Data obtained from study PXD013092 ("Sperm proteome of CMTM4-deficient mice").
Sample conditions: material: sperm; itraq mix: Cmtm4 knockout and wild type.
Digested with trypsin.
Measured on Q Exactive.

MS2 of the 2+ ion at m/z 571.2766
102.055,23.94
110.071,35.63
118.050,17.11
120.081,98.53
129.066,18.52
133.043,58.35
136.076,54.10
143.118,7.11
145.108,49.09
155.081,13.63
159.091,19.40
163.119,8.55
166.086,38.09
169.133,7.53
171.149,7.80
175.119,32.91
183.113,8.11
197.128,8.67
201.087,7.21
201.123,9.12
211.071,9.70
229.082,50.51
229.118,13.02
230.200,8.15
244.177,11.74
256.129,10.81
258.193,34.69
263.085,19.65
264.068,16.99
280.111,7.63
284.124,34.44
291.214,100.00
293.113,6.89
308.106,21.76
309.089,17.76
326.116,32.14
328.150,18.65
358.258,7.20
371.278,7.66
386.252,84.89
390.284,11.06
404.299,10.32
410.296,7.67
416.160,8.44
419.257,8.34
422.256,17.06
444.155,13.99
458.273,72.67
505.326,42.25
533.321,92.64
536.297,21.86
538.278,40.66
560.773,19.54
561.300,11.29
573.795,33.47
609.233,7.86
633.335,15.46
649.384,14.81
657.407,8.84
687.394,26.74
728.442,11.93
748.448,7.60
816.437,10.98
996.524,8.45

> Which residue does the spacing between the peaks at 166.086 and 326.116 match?
The spacing comes out at 160.030. That corresponds to cysteine (C) with carbamidomethylation, residue mass 160.031.

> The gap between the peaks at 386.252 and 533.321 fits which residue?
Between the peaks lies a gap of 147.069, matching phenylalanine (F), for which the residue mass is 147.068.

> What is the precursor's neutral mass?
Mass (neutral) 1140.539 Da, computed as (m/z − 1.00728) × 2.

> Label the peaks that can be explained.
- 166.086: y1 +F
- 326.116: y2 +C[Carbamidomethyl]
- 609.233: y5 +PGE
- 258.193: b1 +[iTRAQ4plex]-I
- 386.252: b2 +Q
- 533.321: b3 +F
- 687.394: b5 +PG
- 816.437: b6 +E
- 308.106: y2-H2O
- 230.200: a1
- 358.258: a2
- 505.326: a3
- 284.124: internal-PGE
- 444.155: internal-PGEC[Carbamidomethyl]
- 102.055: immonium E
- 120.081: immonium F
- 133.043: immonium C(cam)
- 145.108: intact tag

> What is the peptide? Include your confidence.
- [iTRAQ4plex]-IQFPGEC[Carbamidomethyl]F (confidence 0.98)

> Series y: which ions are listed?
y1, y2 and y5.

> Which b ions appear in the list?
b1, b2, b3, b5 and b6.

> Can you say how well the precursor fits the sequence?
Since the calculated m/z is 571.2771, the error works out to -0.8 ppm.